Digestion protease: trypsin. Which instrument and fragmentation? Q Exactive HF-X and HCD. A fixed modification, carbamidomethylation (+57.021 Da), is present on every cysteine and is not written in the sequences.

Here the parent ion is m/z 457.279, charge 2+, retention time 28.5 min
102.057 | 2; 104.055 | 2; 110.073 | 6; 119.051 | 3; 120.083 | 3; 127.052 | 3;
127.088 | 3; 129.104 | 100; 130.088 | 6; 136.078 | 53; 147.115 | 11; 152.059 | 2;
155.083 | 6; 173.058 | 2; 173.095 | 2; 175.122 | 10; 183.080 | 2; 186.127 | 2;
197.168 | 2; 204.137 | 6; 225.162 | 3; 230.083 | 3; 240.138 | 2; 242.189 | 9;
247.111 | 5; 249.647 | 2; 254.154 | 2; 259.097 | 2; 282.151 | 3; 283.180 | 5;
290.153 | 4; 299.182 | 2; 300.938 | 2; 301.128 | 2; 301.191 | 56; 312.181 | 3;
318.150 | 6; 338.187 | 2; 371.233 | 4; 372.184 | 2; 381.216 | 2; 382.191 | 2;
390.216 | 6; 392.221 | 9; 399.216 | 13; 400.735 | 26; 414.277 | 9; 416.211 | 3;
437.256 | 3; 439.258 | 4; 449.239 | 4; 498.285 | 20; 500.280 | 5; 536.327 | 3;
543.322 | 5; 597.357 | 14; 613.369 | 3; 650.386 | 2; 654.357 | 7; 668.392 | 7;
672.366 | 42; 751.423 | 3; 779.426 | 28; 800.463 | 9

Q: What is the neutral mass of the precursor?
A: 912.543 Da. Working: subtract the proton mass 1.00728 from the m/z, then multiply by 2.

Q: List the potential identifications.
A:
1. LKEELPGK (99%)

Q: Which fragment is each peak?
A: {"102.06": "Imm-E", "129.10": "y(1)-H2O", "130.09": "y(1)-NH3", "147.12": "y(1)", "186.13": "y(2)-H2O", "204.14": "y(2)", "225.16": "b(2)-NH3", "242.19": "b(2)", "283.18": "y(3)-H2O", "301.19": "y(3)", "371.23": "b(3)", "372.18": "internal EEL", "392.22": "y(7)-NH3²⁺", "400.74": "y(7)²⁺", "414.28": "y(4)", "500.28": "b(4)", "543.32": "y(5)", "613.37": "b(5)", "654.36": "y(6)-H2O", "672.37": "y(6)", "800.46": "y(7)"}

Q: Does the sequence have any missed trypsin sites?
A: The missed-cleavage count is 1, with no cut after K2.

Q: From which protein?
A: Amidohydrolase (CKN69_03310, A0A5F0MHC0, Carnobacterium divergens), residues 118 to 125.

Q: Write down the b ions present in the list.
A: b2, b3, b4 and b5.

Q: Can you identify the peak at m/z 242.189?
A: The ion b(2) gives the peak at m/z 242.189; it corresponds to the first 2 residues (LK), charge 1+.